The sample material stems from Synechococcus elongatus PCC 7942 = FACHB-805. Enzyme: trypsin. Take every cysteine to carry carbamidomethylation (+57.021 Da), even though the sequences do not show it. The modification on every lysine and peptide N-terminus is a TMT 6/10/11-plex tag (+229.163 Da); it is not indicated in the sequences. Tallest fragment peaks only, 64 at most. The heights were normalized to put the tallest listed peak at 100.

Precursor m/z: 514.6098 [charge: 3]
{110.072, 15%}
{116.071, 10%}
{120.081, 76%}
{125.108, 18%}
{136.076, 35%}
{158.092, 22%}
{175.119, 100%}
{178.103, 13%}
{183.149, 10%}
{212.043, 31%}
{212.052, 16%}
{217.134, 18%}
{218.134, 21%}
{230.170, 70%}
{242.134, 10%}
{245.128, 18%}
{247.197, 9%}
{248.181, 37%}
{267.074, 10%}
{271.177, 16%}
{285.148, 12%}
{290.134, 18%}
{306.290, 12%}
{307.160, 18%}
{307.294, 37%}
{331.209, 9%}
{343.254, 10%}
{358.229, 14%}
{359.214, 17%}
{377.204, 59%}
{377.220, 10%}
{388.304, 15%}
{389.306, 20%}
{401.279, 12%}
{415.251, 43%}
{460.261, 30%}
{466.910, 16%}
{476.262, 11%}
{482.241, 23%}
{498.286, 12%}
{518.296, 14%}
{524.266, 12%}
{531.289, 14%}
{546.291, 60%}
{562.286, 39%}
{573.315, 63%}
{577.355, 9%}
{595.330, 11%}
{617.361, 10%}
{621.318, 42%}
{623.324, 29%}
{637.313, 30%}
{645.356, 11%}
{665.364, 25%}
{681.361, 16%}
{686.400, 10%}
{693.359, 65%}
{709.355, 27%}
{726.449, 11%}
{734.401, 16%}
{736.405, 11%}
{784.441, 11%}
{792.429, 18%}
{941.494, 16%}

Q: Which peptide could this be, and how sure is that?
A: QGM[+15.9949]FVLPFMAR, 95%

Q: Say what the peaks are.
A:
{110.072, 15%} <unknown>
{116.071, 10%} <unknown>
{120.081, 76%} <Imm-F>
{125.108, 18%} <unknown>
{136.076, 35%} <unknown>
{158.092, 22%} <y1-NH3>
{175.119, 100%} <y1>
{178.103, 13%} <unknown>
{183.149, 10%} <unknown>
{212.043, 31%} <unknown>
{212.052, 16%} <unknown>
{217.134, 18%} <unknown>
{218.134, 21%} <unknown>
{230.170, 70%} <cleaved tag>
{242.134, 10%} <unknown>
{245.128, 18%} <unknown>
{247.197, 9%} <unknown>
{248.181, 37%} <unknown>
{267.074, 10%} <unknown>
{271.177, 16%} <unknown>
{285.148, 12%} <unknown>
{290.134, 18%} <unknown>
{306.290, 12%} <unknown>
{307.160, 18%} <unknown>
{307.294, 37%} <unknown>
{331.209, 9%} <unknown>
{343.254, 10%} <unknown>
{358.229, 14%} <b1>
{359.214, 17%} <unknown>
{377.204, 59%} <unknown>
{377.220, 10%} <unknown>
{388.304, 15%} <unknown>
{389.306, 20%} <unknown>
{401.279, 12%} <unknown>
{415.251, 43%} <b2>
{460.261, 30%} <unknown>
{466.910, 16%} <unknown>
{476.262, 11%} <unknown>
{482.241, 23%} <unknown>
{498.286, 12%} <b3-CH4SO>
{518.296, 14%} <unknown>
{524.266, 12%} <y4>
{531.289, 14%} <unknown>
{546.291, 60%} <unknown>
{562.286, 39%} <b3>
{573.315, 63%} <unknown>
{577.355, 9%} <unknown>
{595.330, 11%} <unknown>
{617.361, 10%} <unknown>
{621.318, 42%} <y5>
{623.324, 29%} <unknown>
{637.313, 30%} <unknown>
{645.356, 11%} <b4-CH4SO>
{665.364, 25%} <unknown>
{681.361, 16%} <a4>
{686.400, 10%} <unknown>
{693.359, 65%} <unknown>
{709.355, 27%} <b4>
{726.449, 11%} <unknown>
{734.401, 16%} <y6>
{736.405, 11%} <unknown>
{784.441, 11%} <unknown>
{792.429, 18%} <unknown>
{941.494, 16%} <unknown>

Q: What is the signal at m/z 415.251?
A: The peak at m/z 415.251 comes from b2, that is, the first 2 residues (QG), charge 1+.